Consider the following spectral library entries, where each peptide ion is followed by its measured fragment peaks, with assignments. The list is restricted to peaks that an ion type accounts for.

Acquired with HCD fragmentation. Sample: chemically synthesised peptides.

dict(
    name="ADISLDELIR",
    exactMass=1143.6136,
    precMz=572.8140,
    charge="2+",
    MZ=np.array([159.076, 173.128, 175.118, 187.070, 199.179, 201.123, 227.176, 229.117, 272.159, 288.203, 300.155, 369.176, 387.188, 401.288, 470.780, 479.782, 482.260, 530.331, 563.807, 645.359, 758.440, 827.461, 845.472, 958.563, 1073.586]),
    abundance=np.array([47, 54, 102, 98, 51, 148, 57, 42, 64, 49, 119, 126, 107, 32, 42, 114, 49, 125, 42, 495, 390, 158, 1000, 138, 39]),
    annotation=["a2", "internal IS-CO", "y1", "b2", "internal LI-CO", "internal IS", "internal LI", "internal DI", "a3", "y2", "b3", "b4-H2O", "b4", "y3", "y8-H2O 2+", "y8 2+", "b5-H2O", "y4", "prec-H2O 2+", "y5", "y6", "y7-H2O", "y7", "y8", "y9"]
)
Confidence: near certain, 99%

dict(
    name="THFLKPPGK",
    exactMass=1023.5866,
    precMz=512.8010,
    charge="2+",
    MZ=np.array([129.102, 147.113, 211.119, 221.103, 239.114, 301.187, 380.231, 386.182, 398.240, 411.238, 462.276, 471.274, 499.267, 503.796, 526.334, 627.358, 639.419, 724.409, 786.487]),
    abundance=np.array([39, 23, 50, 14, 903, 23, 21, 255, 285, 12, 209, 13, 83, 263, 96, 56, 238, 16, 1000]),
    annotation=["y1-H2O", "y1", "a2", "b2-H2O", "b2", "y3", "y4-H2O", "b3", "y4", "b7 2+", "y8 2+", "a4", "b4", "prec-H2O 2+", "y5", "b5", "y6", "b6", "y7"]
)
Confidence: near certain, 99%

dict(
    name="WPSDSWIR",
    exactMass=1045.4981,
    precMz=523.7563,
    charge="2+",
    MZ=np.array([159.092, 175.119, 185.092, 203.066, 256.144, 284.139, 288.203, 371.172, 373.185, 421.712, 430.717, 474.282, 486.198, 514.752, 515.243, 561.315, 658.332, 676.341, 745.364, 763.374, 842.415, 860.426]),
    abundance=np.array([536, 212, 11, 12, 112, 143, 209, 25, 13, 16, 770, 137, 19, 99, 1000, 155, 11, 319, 34, 474, 23, 942]),
    annotation=["W immonium", "y1", "internal PS", "internal SD", "a2", "b2", "y2", "b3", "y6-H2O 2+", "y7-H2O 2+", "y7 2+", "y3", "b4", "prec-H2O 2+", "prec-NH3 2+", "y4", "y5-H2O", "y5", "y6-H2O", "y6", "y7-H2O", "y7"]
)
Confidence: near certain, 99%

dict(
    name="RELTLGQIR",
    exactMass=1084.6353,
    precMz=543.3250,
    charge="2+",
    MZ=np.array([112.087, 157.108, 158.093, 175.119, 271.176, 286.150, 335.694, 399.241, 399.725, 456.262, 473.283, 500.281, 534.316, 534.813, 586.367, 613.364, 670.390, 687.419, 798.449, 800.503, 911.536, 929.536]),
    abundance=np.array([17, 76, 25, 194, 53, 22, 18, 19, 26, 17, 24, 36, 115, 1000, 29, 83, 47, 53, 168, 92, 128, 128]),
    annotation=["R-NH3 immonium", "y1-H2O", "y1-NH3", "y1", "y2-NH3", "b2", "b6 2+", "b3", "b7 2+", "b8 2+", "y4", "b4", "prec-H2O 2+", "prec-NH3 2+", "y5", "b5", "b6", "y6", "b7", "y7", "b8", "y8"]
)
Confidence: near certain, 99%

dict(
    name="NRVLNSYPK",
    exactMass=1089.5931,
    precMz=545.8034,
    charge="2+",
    MZ=np.array([129.102, 130.086, 136.076, 147.113, 226.155, 227.138, 244.165, 254.124, 271.151, 299.175, 333.688, 334.183, 342.692, 353.192, 370.220, 407.229, 455.312, 466.275, 483.304, 494.261, 537.286, 569.353, 580.321, 597.347, 656.383, 666.368, 684.379, 721.387, 819.447, 829.433, 830.418, 847.442]),
    abundance=np.array([287, 62, 465, 241, 253, 33, 1000, 71, 49, 23, 32, 29, 71, 57, 32, 36, 14, 33, 83, 19, 44, 16, 19, 177, 219, 178, 553, 18, 938, 44, 47, 474]),
    annotation=["y1-H2O", "y1-NH3", "Y immonium", "y1", "y2-H2O", "y2-NH3", "y2", "b2-NH3", "b2", "b5 2+", "b6-H2O 2+", "b6-NH3 2+", "b6 2+", "b3-NH3", "b3", "y3", "a4", "b4-NH3", "b4", "y4", "prec-NH3 2+", "a5", "b5-NH3", "b5", "a6", "b6-H2O", "b6", "y6", "a7", "b7-H2O", "b7-NH3", "b7"]
)
Confidence: near certain, 99%

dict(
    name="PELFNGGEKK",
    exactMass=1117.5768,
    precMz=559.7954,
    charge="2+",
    MZ=np.array([120.081, 129.102, 130.087, 147.113, 172.072, 199.108, 215.139, 227.103, 229.093, 233.164, 240.134, 243.133, 244.094, 257.197, 258.145, 261.158, 262.118, 275.208, 340.186, 358.135, 372.187, 376.161, 386.243, 390.205, 404.251, 461.272, 502.266, 504.244, 518.293, 584.268, 615.310, 632.336, 761.391, 762.378, 779.405, 844.381, 874.481, 875.463, 892.489, 1003.520, 1021.531]),
    abundance=np.array([109, 680, 122, 159, 25, 738, 46, 1000, 40, 43, 138, 31, 21, 49, 27, 29, 49, 227, 243, 111, 33, 21, 35, 31, 35, 57, 22, 25, 192, 26, 90, 275, 36, 48, 380, 23, 38, 58, 457, 68, 287]),
    annotation=["F immonium", "y1-H2O", "y1-NH3", "y1", "internal NG", "a2", "internal EL-CO", "b2", "internal NGG", "internal LF-CO", "internal EK-H2O", "internal EL", "internal GGE", "y2-H2O", "internal EK", "internal LF", "internal FN", "y2", "b3", "internal NGGE", "internal GGEK", "internal FNGG", "y3-H2O", "y7 2+", "y3", "y4", "y9-H2O 2+", "internal ELFN", "y5", "b5-NH3", "y6-NH3", "y6", "y7-H2O", "y7-NH3", "y7", "b8", "y8-H2O", "y8-NH3", "y8", "y9-H2O", "y9"]
)
Confidence: near certain, 99%